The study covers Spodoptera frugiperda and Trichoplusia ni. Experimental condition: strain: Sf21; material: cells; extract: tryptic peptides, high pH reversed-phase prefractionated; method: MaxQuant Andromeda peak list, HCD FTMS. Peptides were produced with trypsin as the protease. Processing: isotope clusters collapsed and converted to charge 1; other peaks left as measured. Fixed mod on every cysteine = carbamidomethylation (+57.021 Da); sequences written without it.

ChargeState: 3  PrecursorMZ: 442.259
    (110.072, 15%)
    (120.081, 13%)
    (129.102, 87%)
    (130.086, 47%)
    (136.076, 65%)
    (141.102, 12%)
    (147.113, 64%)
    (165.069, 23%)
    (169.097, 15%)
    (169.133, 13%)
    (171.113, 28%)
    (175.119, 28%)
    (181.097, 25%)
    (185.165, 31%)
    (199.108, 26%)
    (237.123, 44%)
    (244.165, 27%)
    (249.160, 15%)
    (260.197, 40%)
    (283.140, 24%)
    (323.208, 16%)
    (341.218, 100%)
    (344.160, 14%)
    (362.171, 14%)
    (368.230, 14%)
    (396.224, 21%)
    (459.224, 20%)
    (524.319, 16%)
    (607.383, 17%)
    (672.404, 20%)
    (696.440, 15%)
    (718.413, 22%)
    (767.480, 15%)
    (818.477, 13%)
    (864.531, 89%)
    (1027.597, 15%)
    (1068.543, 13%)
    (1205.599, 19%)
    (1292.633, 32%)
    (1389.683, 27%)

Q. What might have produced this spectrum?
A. VPTYPANLKPPK
Posterior probability: 0.99
Other possibilities: none in contention

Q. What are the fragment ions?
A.
mz,ion
129.102,y1-H2O
130.086,y1-NH3
136.076,Y immonium
141.102,PA-CO internal
147.113,y1
169.097,PA internal
169.133,a2
171.113,y3++
181.097,PT-H2O internal
199.108,PT internal
244.165,y2
283.140,PAN internal
323.208,y3-H2O
341.218,y3
344.160,PTY-H2O internal
362.171,PTY internal
396.224,PANL internal
459.224,PTYP internal
524.319,PANLK internal
696.440,y6
767.480,y7
864.531,y8
1027.597,y9

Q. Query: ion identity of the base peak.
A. Peak at m/z 341.218, assigned y3: the last 3 residues (PPK), charge 1+.

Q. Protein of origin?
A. Large ribosomal subunit protein uL16m (LOC118266901, A0A2H1WHI6, Spodoptera frugiperda), residues 52 to 63.

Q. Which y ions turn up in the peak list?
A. y1, y2, y3, y6, y7, y8 and y9.